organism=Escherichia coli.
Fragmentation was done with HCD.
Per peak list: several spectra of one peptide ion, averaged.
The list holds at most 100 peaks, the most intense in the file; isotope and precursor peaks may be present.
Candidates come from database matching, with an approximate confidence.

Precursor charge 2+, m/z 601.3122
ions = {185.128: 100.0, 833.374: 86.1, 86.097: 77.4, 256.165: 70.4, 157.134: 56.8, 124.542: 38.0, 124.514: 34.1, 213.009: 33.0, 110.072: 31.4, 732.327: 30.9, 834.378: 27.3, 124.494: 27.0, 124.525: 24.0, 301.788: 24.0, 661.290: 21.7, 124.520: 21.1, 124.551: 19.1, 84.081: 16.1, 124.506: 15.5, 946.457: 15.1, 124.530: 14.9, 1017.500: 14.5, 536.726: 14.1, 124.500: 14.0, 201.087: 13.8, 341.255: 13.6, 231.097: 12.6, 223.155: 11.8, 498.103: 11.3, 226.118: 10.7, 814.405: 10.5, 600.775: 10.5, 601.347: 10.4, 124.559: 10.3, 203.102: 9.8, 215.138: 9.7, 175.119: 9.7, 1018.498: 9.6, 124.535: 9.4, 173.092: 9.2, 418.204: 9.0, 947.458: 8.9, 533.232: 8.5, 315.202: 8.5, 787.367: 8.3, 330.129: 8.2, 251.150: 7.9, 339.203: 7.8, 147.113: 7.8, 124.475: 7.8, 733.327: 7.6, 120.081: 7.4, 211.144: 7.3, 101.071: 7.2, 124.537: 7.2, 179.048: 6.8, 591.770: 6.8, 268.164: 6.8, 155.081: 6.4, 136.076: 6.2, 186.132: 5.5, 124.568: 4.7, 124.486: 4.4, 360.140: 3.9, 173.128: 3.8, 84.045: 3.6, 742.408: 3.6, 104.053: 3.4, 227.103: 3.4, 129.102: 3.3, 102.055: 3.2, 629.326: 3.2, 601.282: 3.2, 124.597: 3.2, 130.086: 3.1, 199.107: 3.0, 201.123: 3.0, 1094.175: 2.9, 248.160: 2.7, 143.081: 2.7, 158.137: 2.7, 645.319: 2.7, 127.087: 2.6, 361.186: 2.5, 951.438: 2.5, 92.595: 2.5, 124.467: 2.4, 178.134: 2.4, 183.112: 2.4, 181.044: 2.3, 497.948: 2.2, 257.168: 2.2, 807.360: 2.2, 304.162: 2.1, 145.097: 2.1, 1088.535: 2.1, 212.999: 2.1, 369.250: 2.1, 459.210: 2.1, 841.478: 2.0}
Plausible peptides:
* LAAITAQDS[Formyl]QR [0.99]
Formula: C49H84N16O19 | Bond coverage: 9 of 10
Explained peaks:
m/z 175.119: y1
m/z 418.204: y3
m/z 533.232: y4
m/z 661.290: y5
m/z 732.327: y6
m/z 833.374: y7
m/z 946.457: y8
m/z 1017.500: y9
m/z 1088.535: y10
m/z 185.128: b2
m/z 256.165: b3
m/z 369.250: b4
m/z 157.134: a2
m/z 341.255: a4
m/z 143.081: AA internal
m/z 145.097: TA-CO internal
m/z 155.081: TA-H2O internal
m/z 173.092: TA internal
m/z 215.138: IT internal
m/z 84.045: imm Q-NH3
m/z 86.097: imm L/I
m/z 101.071: imm Q
m/z 158.137: a2 13C
m/z 186.132: b2 13C
m/z 257.168: b3 13C
m/z 733.327: y6 13C
m/z 834.378: y7 13C
m/z 947.458: y8 13C
m/z 1018.498: y9 13C